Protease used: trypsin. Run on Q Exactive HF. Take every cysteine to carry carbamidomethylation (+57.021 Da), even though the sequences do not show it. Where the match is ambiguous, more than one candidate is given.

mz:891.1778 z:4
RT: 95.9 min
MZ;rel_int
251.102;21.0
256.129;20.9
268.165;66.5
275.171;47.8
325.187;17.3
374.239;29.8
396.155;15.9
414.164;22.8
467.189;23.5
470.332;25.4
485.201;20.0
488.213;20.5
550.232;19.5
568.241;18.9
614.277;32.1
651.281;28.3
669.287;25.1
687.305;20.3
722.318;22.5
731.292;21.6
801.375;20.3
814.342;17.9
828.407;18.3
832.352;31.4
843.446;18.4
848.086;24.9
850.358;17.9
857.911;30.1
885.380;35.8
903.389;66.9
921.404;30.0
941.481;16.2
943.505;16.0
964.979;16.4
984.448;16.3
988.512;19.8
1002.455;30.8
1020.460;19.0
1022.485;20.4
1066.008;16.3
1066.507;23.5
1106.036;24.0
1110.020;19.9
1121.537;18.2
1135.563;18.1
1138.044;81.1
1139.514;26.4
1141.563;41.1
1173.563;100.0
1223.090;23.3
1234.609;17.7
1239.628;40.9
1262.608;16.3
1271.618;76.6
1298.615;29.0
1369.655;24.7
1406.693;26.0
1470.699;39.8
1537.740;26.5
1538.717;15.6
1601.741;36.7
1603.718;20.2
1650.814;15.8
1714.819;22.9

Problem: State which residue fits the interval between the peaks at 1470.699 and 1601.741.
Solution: The gap is 131.042, which matches methionine (M), residue mass 131.040.

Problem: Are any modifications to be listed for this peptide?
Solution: Yes. Modification list: oxidation on M24.

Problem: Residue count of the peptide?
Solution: The peptide is 33 residues long.

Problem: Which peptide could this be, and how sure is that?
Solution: TATYSYYAVPVAGSSDTLLMTAYM(+15.99)TNRNEVAGK
ID confidence: 0.99

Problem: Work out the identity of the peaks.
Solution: 1173.563 y22²⁺; 1138.044 y21²⁺; 1271.618 y24²⁺; 903.389 b8-H2O; 268.165 AVP internal; 275.171 y3; 1141.563 y22-CH4SO²⁺; 1470.699 y13; 1601.741 y14; 832.352 b7-H2O; 1002.455 b9-H2O; 857.911 y15²⁺; 921.404 b8; 374.239 y4; 1298.615 y11; 1537.740 y14-CH4SO; 1406.693 y13-CH4SO; 669.287 b6-H2O; 848.086 y24³⁺; 1369.655 y12; 1106.036 y21-CH4SO²⁺; 1066.507 y19²⁺+i; 1223.090 y23²⁺; 1714.819 y15; 414.164 YSY internal; 251.102 YS internal; 256.129 b3-H2O; 1022.485 y18²⁺; 801.375 y14²⁺; 687.305 b6; 485.201 SYYA internal; 988.512 y9; 1020.460 b9; 1135.563 y10; 850.358 b7; 1234.609 y11-CH4SO; 325.187 PVAG internal; 964.979 y17²⁺; 1066.008 y19²⁺; 1262.608 y24-H2O²⁺; 396.155 YSY-H2O internal